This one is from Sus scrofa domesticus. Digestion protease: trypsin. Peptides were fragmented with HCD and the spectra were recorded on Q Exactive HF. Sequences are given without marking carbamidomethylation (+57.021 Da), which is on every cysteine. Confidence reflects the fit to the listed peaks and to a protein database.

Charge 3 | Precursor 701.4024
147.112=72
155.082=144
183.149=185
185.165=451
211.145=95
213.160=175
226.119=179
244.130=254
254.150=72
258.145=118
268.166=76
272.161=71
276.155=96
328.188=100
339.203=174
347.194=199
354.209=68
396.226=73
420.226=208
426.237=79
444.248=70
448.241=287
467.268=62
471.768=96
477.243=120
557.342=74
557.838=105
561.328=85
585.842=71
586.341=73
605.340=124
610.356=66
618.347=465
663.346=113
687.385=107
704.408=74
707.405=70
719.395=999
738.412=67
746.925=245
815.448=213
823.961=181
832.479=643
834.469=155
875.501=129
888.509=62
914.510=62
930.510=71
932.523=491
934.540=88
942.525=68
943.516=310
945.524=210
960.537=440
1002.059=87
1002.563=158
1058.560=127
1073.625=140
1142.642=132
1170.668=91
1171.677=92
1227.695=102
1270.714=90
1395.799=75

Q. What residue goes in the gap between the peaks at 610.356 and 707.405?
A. The gap equals 97.049 and corresponds to proline (P), which has a residue mass of 97.053.

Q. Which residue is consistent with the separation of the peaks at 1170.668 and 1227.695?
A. They sit 57.027 apart, and that matches glycine (G) (residue mass 57.021).

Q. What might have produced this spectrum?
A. VLDKPGPPAGPLQITGLTAEK
Confidence: very strong, 99%

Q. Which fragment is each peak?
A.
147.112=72 [y1]
155.082=144 [internal PG]
183.149=185 [internal PL-CO]
185.165=451 [a2]
211.145=95 [internal PL]
213.160=175 [b2]
226.119=179 [internal PAG]
244.130=254 [internal DK]
254.150=72 [unassigned]
258.145=118 [y2-H2O]
268.166=76 [b5-H2O^2+]
272.161=71 [y5-H2O^2+]
276.155=96 [y2]
328.188=100 [b3]
339.203=174 [internal PLQ]
347.194=199 [y3]
354.209=68 [b7^2+]
396.226=73 [internal GPLQ]
420.226=208 [internal PGPPA]
426.237=79 [unassigned]
444.248=70 [unassigned]
448.241=287 [y4]
467.268=62 [unassigned]
471.768=96 [y9-H2O^2+]
477.243=120 [internal PGPPAG]
557.342=74 [unassigned]
557.838=105 [unassigned]
561.328=85 [y5]
585.842=71 [y11^2+]
586.341=73 [y11^2+ isotope]
605.340=124 [unassigned]
610.356=66 [b6]
618.347=465 [y6]
663.346=113 [unassigned]
687.385=107 [unassigned]
704.408=74 [unassigned]
707.405=70 [b7]
719.395=999 [y7]
738.412=67 [y15-NH3^2+]
746.925=245 [y15^2+]
815.448=213 [y8-NH3]
823.961=181 [y17^2+]
832.479=643 [y8]
834.469=155 [unassigned]
875.501=129 [b9]
888.509=62 [unassigned]
914.510=62 [b10-H2O]
930.510=71 [unassigned]
932.523=491 [b10]
934.540=88 [unassigned]
942.525=68 [y9-H2O]
943.516=310 [y9-NH3]
945.524=210 [y19^2+]
960.537=440 [y9]
1002.059=87 [y20^2+]
1002.563=158 [y20^2+ isotope]
1058.560=127 [unassigned]
1073.625=140 [y10]
1142.642=132 [unassigned]
1170.668=91 [y11]
1171.677=92 [y11 isotope]
1227.695=102 [y12]
1270.714=90 [b13]
1395.799=75 [y14]

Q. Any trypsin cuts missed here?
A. No.

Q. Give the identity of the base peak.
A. Peak at m/z 719.395, assigned y7: the last 7 residues (TGLTAEK), charge 1+.

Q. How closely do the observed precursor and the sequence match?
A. Error in ppm: +3.4 (calculated m/z 701.4000).

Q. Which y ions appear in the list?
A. y1, y2, y3, y4, y5, y6, y7, y8, y9, y10, y11, y12, y14, y15, y17, y19 and y20.